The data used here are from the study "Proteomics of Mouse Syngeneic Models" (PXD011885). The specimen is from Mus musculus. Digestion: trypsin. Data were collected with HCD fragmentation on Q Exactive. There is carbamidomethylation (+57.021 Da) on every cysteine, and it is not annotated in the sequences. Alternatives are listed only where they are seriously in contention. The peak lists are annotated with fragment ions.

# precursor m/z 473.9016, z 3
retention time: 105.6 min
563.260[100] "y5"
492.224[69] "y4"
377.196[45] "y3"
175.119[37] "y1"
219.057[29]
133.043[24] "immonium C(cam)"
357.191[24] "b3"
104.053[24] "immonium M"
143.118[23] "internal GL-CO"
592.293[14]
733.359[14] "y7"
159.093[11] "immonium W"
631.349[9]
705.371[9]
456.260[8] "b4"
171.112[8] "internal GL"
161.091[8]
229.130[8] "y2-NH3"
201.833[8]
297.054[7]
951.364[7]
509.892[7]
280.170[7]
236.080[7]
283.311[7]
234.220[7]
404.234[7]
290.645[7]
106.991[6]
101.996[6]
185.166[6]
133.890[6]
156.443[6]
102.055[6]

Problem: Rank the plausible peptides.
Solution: WGLVCAGLADMAR 0.99

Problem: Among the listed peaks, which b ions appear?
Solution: b3 and b4.

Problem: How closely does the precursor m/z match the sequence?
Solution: Expected m/z 473.9006; deviation +2.2 ppm.

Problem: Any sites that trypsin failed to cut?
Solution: The peptide contains none.